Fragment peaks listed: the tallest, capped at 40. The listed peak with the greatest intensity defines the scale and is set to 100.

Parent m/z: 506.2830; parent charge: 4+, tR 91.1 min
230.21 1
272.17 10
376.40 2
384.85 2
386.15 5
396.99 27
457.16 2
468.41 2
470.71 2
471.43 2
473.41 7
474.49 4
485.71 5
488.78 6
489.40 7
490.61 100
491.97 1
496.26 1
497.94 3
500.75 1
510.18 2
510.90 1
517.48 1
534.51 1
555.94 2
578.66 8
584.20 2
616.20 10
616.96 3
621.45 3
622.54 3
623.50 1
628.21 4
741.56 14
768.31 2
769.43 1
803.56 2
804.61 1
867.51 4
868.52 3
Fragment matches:
mz,ion
396.99,y4++
473.41,y2+
616.20,b8++
621.45,b3+
867.51,b5+
Call: (+229.16)-MLFM(+15.99)VHPEYRPK(+229.16) - 0.95 or (+229.16)-M(+15.99)LFMVHPEYRPK(+229.16) - 0.05
Too few site-determining ions to place the modification firmly.
Modified residues: a TMT 6/10/11-plex tag on the N-terminus, oxidation on M4 and a TMT 6/10/11-plex tag on K12; Calculated mass: 2021.0996 Da; Precursor error: +1.6 ppm; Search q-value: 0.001; Precursor neutral mass: 2021.103 Da; Cleavage: one end was not made by the enzyme; Order taken from the database: M1-F3, M4-V5, H6-E8, Y9-R10, P11-K12

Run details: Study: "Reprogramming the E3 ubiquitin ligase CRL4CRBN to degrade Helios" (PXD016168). Taxon: Homo sapiens. Recorded for this sample: run type: fraction series; strain: Jurkat; material: cells; health: T-cell acute lymphoblastic leukemia cell line; time: 4 hours; tmt channels: vehicle (DMSO) x3, ALV1 1 µM, ALV2 1 µM; fraction: 18. The proteins had been digested by trypsin. Acquisition details: instrument Orbitrap Fusion Lumos, fragmentation CID. Fragment masses are of low resolution, good to about 0.5 m/z.